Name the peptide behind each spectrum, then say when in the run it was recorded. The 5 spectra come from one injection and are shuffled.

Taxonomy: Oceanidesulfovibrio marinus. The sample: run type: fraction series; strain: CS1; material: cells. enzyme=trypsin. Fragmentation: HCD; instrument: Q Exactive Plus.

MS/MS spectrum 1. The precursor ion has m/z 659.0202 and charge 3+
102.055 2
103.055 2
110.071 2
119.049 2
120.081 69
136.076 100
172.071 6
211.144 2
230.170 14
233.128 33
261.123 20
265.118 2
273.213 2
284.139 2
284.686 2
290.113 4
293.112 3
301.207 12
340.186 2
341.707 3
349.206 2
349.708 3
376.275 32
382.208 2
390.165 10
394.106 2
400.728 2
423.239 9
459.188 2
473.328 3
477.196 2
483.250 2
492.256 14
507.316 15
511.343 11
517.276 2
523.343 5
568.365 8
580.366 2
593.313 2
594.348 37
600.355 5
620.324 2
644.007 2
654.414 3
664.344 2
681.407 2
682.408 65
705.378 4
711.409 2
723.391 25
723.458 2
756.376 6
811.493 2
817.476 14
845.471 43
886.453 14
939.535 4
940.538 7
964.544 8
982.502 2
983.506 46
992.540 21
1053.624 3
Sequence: (tmt)-APLGNYFPYESMK(tmt)
Chance of being right: 0.99
Fragment matches: 102.055 imm(E) | 120.081 imm(F) | 136.076 imm(Y) | 172.071 GN internal | 211.144 PL internal | 230.170 intact tag | 233.128 PY-CO internal | 261.123 PY internal | 265.118 YE-CO internal | 273.213 a1 | 293.112 YE internal | 301.207 b1 | 376.275 y1 | 382.208 PLGN internal | 390.165 PYE internal | 477.196 PYES internal | 483.250 y6-H2O^2+ | 492.256 y6^2+ | 507.316 y2 | 511.343 b3 | 568.365 b4 | 594.348 y3 | 654.414 a5 | 682.408 b5 | 705.378 y4-H2O | 723.391 y4 | 817.476 a6 | 845.471 b6 | 886.453 y5 | 964.544 a7 | 983.506 y6 | 992.540 b7
Elution time: 47.7 minutes

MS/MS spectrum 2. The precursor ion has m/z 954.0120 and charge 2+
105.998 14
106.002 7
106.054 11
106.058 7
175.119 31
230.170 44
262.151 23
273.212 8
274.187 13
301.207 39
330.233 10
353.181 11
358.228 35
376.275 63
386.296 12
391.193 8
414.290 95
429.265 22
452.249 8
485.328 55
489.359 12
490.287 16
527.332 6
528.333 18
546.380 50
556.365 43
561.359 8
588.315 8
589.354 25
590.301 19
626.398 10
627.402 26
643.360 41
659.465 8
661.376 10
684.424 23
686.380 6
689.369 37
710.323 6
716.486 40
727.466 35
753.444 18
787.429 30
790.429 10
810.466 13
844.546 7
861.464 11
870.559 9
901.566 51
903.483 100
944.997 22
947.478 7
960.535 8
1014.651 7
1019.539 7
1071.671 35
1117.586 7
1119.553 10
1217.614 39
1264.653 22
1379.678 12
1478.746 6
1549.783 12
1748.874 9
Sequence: (tmt)-QAVDFAVNTIVEESR
Chance of being right: 0.99
Fragment matches: 175.119 y1 | 230.170 intact tag | 262.151 y2 | 330.233 a1 | 358.228 b1 | 391.193 y3 | 429.265 b2 | 528.333 b3 | 643.360 b4 | 790.429 b5 | 861.464 b6 | 944.997 precursor-H2O^2+ | 947.478 y8 | 960.535 b7 | 1117.586 y10 | 1264.653 y11 | 1379.678 y12 | 1478.746 y13 | 1549.783 y14
Elution time: 47.4 minutes

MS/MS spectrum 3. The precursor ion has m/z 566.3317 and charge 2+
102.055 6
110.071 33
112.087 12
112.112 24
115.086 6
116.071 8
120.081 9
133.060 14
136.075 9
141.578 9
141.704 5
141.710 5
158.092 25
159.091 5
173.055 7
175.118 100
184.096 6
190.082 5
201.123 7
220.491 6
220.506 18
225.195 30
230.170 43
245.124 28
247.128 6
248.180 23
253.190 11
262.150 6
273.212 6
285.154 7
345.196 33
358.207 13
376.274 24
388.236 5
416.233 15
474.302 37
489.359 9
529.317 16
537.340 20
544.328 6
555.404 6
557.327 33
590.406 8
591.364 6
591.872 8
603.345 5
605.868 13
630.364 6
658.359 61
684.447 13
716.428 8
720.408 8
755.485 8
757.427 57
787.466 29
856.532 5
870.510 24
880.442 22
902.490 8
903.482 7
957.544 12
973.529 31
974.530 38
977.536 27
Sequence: (tmt)-DALEVLSR
Chance of being right: 0.99
Fragment matches: 102.055 imm(E) | 112.087 imm(R-NH3) | 158.092 y1-NH3 | 175.118 y1 | 201.123 LS internal | 230.170 intact tag | 245.124 y2-NH3 | 262.150 y2 | 345.196 b1 | 358.207 y3-NH3 | 388.236 a2 | 416.233 b2 | 474.302 y4 | 529.317 b3 | 557.327 precursor-H2O^2+ | 603.345 y5 | 630.364 a4 | 658.359 b4 | 716.428 y6 | 757.427 b5 | 787.466 y7 | 870.510 b6 | 957.544 b7
Elution time: 33.9 minutes

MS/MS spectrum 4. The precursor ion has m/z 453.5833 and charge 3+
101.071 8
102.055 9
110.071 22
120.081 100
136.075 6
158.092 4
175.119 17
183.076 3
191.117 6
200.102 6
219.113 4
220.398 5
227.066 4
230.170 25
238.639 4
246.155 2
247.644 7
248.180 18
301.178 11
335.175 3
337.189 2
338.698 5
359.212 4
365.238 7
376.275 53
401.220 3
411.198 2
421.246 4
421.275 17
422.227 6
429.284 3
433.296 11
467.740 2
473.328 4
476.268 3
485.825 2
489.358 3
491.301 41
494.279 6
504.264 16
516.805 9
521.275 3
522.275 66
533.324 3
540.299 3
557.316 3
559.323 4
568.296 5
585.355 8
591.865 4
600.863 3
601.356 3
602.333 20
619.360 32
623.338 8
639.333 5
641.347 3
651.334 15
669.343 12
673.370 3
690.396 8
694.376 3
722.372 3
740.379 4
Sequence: (tmt)-EYFAQDK(tmt)
Chance of being right: 0.99
Fragment matches: 101.071 imm(Q) | 102.055 imm(E) | 120.081 imm(F) | 136.075 imm(Y) | 191.117 FA-CO internal | 200.102 AQ internal | 219.113 FA internal | 230.170 intact tag | 246.155 y2^2+ | 301.178 y3-H2O^2+ | 337.189 y4-NH3^2+ | 359.212 b1 | 376.275 y1 | 491.301 y2 | 494.279 a2 | 504.264 b2-H2O | 522.275 b2 | 602.333 y3-NH3 | 619.360 y3 | 641.347 a3 | 651.334 b3-H2O | 669.343 b3 | 673.370 y4-NH3 | 690.396 y4 | 722.372 b4-H2O | 740.379 b4
Elution time: 20.2 minutes

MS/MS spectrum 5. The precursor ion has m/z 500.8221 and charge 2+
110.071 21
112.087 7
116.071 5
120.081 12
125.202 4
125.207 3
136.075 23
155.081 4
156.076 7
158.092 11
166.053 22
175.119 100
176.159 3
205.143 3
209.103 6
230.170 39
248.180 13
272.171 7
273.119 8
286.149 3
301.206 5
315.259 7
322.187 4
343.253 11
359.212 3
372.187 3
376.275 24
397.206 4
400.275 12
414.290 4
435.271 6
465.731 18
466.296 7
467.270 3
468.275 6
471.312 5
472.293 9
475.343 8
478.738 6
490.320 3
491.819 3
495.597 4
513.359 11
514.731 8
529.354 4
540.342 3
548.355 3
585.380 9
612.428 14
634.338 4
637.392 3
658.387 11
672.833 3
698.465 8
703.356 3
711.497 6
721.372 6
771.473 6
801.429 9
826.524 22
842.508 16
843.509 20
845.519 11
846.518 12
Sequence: (tmt)-LGLVVDR
Chance of being right: 0.85
Other contenders: (tmt)-IGLVVDR, 0.10
Fragment matches (best match): 112.087 imm(R-NH3) | 158.092 y1-NH3 | 175.119 y1 | 230.170 intact tag | 273.119 y2-NH3 | 315.259 a1 | 343.253 b1 | 372.187 y3-NH3 | 400.275 b2 | 491.819 precursor-H2O^2+ | 513.359 b3 | 612.428 b4 | 658.387 y6 | 711.497 b5 | 826.524 b6
Elution time: 34.5 minutes